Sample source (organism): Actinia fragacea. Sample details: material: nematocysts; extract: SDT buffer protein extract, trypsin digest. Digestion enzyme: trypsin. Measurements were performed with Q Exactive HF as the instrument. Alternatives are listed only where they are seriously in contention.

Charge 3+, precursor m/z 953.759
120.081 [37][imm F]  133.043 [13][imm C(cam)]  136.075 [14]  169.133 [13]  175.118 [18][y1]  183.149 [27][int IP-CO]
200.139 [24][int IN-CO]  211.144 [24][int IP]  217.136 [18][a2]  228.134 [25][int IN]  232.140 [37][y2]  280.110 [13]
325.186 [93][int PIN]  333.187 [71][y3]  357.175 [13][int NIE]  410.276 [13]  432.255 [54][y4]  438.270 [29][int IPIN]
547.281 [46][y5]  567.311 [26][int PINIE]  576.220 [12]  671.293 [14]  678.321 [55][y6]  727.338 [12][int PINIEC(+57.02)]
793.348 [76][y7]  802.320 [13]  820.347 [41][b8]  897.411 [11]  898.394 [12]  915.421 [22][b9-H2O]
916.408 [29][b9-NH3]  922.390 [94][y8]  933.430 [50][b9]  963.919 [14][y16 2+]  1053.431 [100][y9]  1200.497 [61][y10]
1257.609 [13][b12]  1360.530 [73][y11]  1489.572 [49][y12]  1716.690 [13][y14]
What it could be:
- LMSANSTDIPINIEC(+57.02)FMEDMDVTGR | 99%
Mods: carbamidomethylation on C15 | Molecular formula: C118H191N31O43S4 | Share of listed intensity explained: 92% | Bonds covered: 16 of 24 | Measured neutral mass: 2858.255 Da | Residues whose order the peaks leave open: L1-D8, P10-I11